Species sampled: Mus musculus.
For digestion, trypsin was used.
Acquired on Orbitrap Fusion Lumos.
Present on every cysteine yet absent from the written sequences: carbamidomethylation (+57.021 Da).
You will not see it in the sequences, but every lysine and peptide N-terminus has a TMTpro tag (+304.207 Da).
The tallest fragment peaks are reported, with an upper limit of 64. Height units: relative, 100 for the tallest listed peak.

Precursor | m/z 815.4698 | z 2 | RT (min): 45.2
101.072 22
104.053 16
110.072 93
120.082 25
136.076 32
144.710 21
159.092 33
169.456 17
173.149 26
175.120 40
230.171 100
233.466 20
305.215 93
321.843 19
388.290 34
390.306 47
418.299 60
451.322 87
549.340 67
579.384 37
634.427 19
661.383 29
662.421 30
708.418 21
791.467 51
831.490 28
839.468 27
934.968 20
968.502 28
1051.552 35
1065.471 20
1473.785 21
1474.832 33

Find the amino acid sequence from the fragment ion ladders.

For precursor m/z 815.4698 and charge 2+: neutral mass 1628.925 Da.

Reading from the C-terminal end, the y series starts at water plus a proton (19.018):
y1 451.322: +432.304 = K(+304.21)
y2 579.384: +128.062 = Q
y3 708.418: +129.034 = E
y4 839.468: +131.050 = M
y5 968.502: +129.034 = E
Last y ion to MH+: 661.43 = an open gap

b series (read from the N-terminus; start 1.007, a proton):
b1 418.299: +417.292 = L/I with the terminal +304.21
b2 549.340: +131.041 = M
b3 662.421: +113.081 = L/I
b4 791.467: +129.046 = E
b6 1051.552: +260.085 = a gap that could be E + M
The whole peptide (MH+ - H2O) lies 560.37 above the last b ion, matching a gap that could be K(+304.21) + Q

matched_peptide = LMLEMEQK; calculated_mass = 1628.913 Da. The steps do not tell L from I, so the letters chosen there are not shown by the ladders.

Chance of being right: 99%
Peak annotations:
305.22 → tag ion
451.32 → y1
549.34 → b2
418.30 → b1
791.47 → b4
390.31 → a1
579.38 → y2
1051.55 → b6
662.42 → b3
968.50 → y5
839.47 → y4
101.07 → imm Q
708.42 → y3
634.43 → a3
104.05 → imm M